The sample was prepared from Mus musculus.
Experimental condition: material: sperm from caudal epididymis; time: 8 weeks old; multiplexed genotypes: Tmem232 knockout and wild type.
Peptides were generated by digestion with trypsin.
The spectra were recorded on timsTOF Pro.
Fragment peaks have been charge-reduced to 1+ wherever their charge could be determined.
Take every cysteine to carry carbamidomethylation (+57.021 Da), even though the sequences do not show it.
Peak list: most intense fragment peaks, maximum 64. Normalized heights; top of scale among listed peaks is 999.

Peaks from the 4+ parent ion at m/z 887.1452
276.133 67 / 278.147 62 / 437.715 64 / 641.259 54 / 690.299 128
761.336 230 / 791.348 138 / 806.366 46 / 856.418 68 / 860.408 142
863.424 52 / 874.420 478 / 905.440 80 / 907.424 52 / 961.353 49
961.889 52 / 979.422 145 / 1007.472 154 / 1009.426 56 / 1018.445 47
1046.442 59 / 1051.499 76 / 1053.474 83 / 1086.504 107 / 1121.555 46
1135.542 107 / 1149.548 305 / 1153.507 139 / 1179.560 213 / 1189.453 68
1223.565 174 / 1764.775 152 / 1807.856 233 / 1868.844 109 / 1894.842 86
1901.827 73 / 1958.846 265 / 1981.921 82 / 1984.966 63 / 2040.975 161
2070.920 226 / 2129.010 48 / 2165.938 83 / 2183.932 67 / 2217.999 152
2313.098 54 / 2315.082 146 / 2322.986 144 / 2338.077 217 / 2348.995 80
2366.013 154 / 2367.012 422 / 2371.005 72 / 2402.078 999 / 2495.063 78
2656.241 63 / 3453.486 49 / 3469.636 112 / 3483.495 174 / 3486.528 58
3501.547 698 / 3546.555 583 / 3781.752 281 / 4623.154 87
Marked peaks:
m/z 278.147: y2
m/z 856.418: y7
m/z 1086.504: y9
m/z 1223.565: y10
m/z 961.889: y17^2
m/z 1018.445: y18^2
m/z 2367.012: y21
m/z 2495.063: y22
m/z 690.299: b5
m/z 791.348: b6
m/z 1051.499: b8
m/z 1179.560: b9
m/z 2322.986: b20
m/z 1009.426: y18-H2O^2
m/z 2165.938: y19-NH3
m/z 2348.995: y21-H2O
m/z 1153.507: b20-NH3^2
Peptide: FRCPETLFQPSFIGM[Oxidation]ESAGIHETTYNSIMK with a calcium ion in place of two protons (+37.947 Da); the site is not settled
Assignment confidence: low